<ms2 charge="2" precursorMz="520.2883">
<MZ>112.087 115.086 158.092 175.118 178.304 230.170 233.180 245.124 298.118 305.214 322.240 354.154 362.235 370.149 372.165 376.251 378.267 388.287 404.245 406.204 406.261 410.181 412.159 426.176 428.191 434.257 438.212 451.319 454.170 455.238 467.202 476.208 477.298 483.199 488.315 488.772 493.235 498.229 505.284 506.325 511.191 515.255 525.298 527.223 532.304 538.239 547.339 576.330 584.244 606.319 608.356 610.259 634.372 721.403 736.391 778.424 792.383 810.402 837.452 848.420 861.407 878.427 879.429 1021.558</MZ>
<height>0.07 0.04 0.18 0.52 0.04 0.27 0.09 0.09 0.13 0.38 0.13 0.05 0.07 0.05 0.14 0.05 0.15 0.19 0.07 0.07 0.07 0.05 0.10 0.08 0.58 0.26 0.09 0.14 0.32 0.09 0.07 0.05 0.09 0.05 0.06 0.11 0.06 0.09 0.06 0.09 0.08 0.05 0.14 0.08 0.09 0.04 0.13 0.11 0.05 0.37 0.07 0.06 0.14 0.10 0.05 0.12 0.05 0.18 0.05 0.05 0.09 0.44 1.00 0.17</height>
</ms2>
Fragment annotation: 112.087 is immonium R-NH3; 158.092 is y(1)-NH3; 175.118 is y(1); 245.124 is y(2)-NH3; 305.214 is whole tag; 406.204 is y(4); 406.261 is a(1); 434.257 is b(1); 476.208 is y(5)-NH3; 493.235 is y(5); 547.339 is b(2); 606.319 is y(6); 634.372 is b(3); 721.403 is b(4); 778.424 is b(5)
Peptide: (tmtpro)-ELSSGSR
How sure: 0.99
Runners-up: none in contention
Modifications: a TMTpro tag on the N-terminus
Elemental formula: C36[13C]7H75N11[15N]2O16
Error: -0.9 ppm
Explained intensity: 29%
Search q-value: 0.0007
From protein: Titin (Ttn, A2ASS6)
Protein positions: 7572-7578
Organism: Mus musculus
Neutral mass: 1038.562 Da

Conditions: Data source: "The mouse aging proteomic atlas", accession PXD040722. The sample analysed here came from Mus musculus. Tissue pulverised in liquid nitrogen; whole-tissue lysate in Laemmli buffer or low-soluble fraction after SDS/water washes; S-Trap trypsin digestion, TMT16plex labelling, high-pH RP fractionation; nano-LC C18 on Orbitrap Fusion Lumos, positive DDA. Sample conditions: strain: C57BL/6J; genotype: wild type; mixed in run: ages 6, 15, 24 and 30 months. Proteins were proteolysed with trypsin. Mass spectrometer used: Orbitrap Fusion Lumos.